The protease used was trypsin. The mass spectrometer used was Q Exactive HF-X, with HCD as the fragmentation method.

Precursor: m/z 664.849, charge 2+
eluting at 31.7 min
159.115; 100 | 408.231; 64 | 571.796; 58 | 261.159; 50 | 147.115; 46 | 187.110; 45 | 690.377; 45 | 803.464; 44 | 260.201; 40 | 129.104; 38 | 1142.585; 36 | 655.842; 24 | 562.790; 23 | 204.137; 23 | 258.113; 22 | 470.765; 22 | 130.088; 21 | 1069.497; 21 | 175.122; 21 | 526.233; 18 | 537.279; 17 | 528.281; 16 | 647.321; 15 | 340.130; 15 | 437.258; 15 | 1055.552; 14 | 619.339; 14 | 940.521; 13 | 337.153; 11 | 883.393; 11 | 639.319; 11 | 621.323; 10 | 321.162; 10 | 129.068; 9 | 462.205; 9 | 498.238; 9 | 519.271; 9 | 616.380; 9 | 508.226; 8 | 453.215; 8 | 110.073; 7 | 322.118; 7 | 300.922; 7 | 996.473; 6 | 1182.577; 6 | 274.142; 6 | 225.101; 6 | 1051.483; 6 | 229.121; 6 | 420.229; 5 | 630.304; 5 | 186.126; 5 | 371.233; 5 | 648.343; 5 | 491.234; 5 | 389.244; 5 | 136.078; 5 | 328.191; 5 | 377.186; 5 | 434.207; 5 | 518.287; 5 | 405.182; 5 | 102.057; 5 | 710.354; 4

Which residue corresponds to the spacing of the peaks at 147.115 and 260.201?
Here the gap is 113.086, a match for leucine or isoleucine (L/I) with its residue mass of 113.084.

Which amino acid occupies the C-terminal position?
K, lysine.

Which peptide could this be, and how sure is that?
SVSN[+0.9840]HIATEEIK
Reliability: 0.99

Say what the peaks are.
147.115 y1
260.201 y2
389.244 y3
518.287 y4
619.339 y5
690.377 y6
803.464 y7
940.521 y8
470.765 y8++
1055.552 y9
528.281 y9++
1142.585 y10
571.796 y10++
187.110 b2
274.142 b3
526.233 b5
639.319 b6
710.354 b7
1069.497 b10
1182.577 b11
129.104 y1-H2O
130.088 y1-NH3
371.233 y3-H2O
519.271 y9-H2O++
562.790 y10-H2O++
508.226 b5-H2O
1051.483 b10-H2O
159.115 a2
498.238 a5
655.842 precursor-H2O++
322.118 internal SN[+0.9840]H-H2O
340.130 internal SN[+0.9840]H
453.215 internal SN[+0.9840]HI
102.057 imm(E)
110.073 imm(H)